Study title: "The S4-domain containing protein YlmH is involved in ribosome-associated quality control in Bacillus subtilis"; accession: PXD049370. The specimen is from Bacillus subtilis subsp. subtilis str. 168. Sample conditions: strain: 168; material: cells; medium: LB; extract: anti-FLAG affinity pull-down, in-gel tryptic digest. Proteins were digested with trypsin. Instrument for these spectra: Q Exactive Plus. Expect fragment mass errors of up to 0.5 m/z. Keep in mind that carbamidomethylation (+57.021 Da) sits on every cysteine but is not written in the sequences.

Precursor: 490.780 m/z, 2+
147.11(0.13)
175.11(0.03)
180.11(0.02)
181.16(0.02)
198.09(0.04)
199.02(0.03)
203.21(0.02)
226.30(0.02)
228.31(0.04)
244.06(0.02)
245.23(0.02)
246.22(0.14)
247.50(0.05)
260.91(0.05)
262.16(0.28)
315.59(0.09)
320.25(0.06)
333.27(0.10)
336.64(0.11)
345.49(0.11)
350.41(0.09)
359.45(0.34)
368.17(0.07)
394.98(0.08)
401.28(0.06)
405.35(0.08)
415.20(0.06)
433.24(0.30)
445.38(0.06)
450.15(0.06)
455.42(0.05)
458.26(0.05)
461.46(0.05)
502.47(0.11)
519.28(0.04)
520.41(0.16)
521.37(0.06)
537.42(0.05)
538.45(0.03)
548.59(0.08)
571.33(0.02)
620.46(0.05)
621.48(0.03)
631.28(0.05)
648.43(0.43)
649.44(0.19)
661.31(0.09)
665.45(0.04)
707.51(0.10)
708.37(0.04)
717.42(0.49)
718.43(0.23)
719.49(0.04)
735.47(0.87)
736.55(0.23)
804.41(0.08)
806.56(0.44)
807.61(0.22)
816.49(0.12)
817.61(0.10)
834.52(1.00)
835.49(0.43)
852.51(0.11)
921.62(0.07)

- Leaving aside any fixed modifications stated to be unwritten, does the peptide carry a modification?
  No, none to report.

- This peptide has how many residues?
  It contains 8 residues.

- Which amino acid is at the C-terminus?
  Residue: lysine (K).

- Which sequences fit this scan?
  RYISQSVK
Certainty: 0.99

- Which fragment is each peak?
  147.11 y1; 228.31 y2-H2O; 246.22 y2; 320.25 b2; 333.27 y3; 405.35 a3; 415.20 b3-H2O; 433.24 b3; 461.46 y4; 520.41 b4; 521.37 b4+i; 631.28 b5-NH3; 648.43 b5; 649.44 b5+i; 661.31 y6; 717.42 b6-H2O; 735.47 b6; 736.55 b6+i; 816.49 b7-H2O; 834.52 b7; 835.49 b7+i

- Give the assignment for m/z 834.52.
  The m/z 834.52 peak is b7, meaning the first 7 residues (RYISQSV), charge 1+.

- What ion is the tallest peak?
  The peak at m/z 834.52 is b7: the first 7 residues (RYISQSV), charge 1+.

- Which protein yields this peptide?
  Protein DltD (dltD, P39578), residues 229 to 236.

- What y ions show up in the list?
  y1, y2, y3, y4 and y6.